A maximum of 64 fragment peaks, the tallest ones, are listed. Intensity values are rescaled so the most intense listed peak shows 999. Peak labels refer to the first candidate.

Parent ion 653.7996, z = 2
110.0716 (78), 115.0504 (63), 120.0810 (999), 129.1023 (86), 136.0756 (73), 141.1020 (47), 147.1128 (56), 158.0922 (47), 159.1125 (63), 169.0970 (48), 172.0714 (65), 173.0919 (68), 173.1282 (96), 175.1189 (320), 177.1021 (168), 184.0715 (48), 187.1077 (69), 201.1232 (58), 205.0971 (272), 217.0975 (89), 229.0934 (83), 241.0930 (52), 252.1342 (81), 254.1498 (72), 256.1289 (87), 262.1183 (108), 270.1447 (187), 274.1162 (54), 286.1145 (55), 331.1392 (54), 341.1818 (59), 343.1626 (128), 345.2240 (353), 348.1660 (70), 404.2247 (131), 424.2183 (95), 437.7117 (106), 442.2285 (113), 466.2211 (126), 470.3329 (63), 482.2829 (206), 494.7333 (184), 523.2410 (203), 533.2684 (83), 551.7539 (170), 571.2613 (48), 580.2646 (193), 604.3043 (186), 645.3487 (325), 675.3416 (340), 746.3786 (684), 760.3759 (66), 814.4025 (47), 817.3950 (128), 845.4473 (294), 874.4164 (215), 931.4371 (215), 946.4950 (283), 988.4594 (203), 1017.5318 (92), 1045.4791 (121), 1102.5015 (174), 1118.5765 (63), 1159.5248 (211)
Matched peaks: 110.07: imm(H) | 115.05: int(GG) | 120.08: imm(F) | 136.08: imm(Y) | 158.09: y1-NH3 | 172.07: int(GGG) | 175.12: y1 | 177.10: a2 | 205.10: b2 | 229.09: int(GGGG) | 262.12: b3 | 345.22: y3 | 437.71: y8²⁺ | 466.22: y9²⁺ | 482.28: y4 | 494.73: y10²⁺ | 523.24: y11²⁺ | 551.75: y12²⁺ | 571.26: y13-H2O²⁺ | 580.26: y13²⁺ | 645.35: y5 | 760.38: y6 | 817.40: y7 | 874.42: y8 | 931.44: y9 | 988.46: y10 | 1045.48: y11 | 1102.50: y12 | 1159.52: y13
Sequences that fit:
1. FGGGGGGGDYHGIR, probability 0.99
Molecular formula: C56H79N19O18 | Backbone bonds with an ion: 12 of 13 | Protein's organism: Drosophila melanogaster | Observed mass: 1305.585 Da | Order taken from the database: G12-I13

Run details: The analysed material came from Drosophila melanogaster. The digestion used trypsin. Acquisition details: instrument Q Exactive, fragmentation HCD.